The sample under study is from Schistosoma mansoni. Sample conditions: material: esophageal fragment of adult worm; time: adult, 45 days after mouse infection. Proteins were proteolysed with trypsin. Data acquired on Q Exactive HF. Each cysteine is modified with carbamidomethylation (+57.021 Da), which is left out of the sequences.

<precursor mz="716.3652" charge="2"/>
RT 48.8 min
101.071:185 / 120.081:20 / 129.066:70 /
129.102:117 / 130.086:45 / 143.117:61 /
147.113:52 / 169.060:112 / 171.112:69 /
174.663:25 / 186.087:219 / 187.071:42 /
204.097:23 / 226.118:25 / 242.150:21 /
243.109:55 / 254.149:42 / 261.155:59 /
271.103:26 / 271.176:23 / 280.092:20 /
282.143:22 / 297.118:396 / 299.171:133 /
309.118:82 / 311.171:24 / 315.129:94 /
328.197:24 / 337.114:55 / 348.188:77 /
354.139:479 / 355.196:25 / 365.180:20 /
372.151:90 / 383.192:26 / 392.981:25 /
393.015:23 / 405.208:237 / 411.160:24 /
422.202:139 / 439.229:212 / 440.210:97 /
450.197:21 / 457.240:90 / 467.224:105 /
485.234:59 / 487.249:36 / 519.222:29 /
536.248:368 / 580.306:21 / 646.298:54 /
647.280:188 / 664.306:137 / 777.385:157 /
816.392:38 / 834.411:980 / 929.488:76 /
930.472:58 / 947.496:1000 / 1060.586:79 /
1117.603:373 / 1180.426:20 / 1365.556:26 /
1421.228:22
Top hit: EGQGIIGLQMGSNK
Confidence: near certain, 99%
Modified residues: none
Calculated mass: 1430.7188 Da
Precursor mass error: -2.0 ppm
Share of listed intensity explained: 84%
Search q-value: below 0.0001
Measured neutral mass: 1430.716 Da
Explained peaks: 101.071: imm(Q) | 129.102: y_1-H2O | 130.086: y_1-NH3 | 143.117: int GI-CO | 147.113: y_1 | 169.060: b_2-H2O | 171.112: int GI | 186.087: int GQ | 187.071: b_2 | 242.150: int LQ | 243.109: int GQG | 261.155: y_2 | 297.118: b_3-H2O | 299.171: int QGI | 315.129: b_3 | 348.188: y_3 | 354.139: b_4-H2O | 372.151: b_4 | 405.208: y_4 | 457.240: a_5 | 467.224: b_5-H2O | 485.234: b_5 | 519.222: y_5-NH3 | 536.248: y_5 | 580.306: b_6-H2O | 646.298: y_6-H2O | 647.280: y_6-NH3 | 664.306: y_6 | 777.385: y_7 | 834.411: y_8 | 929.488: y_9-H2O | 930.472: y_9-NH3 | 947.496: y_9 | 1060.586: y_10 | 1117.603: y_11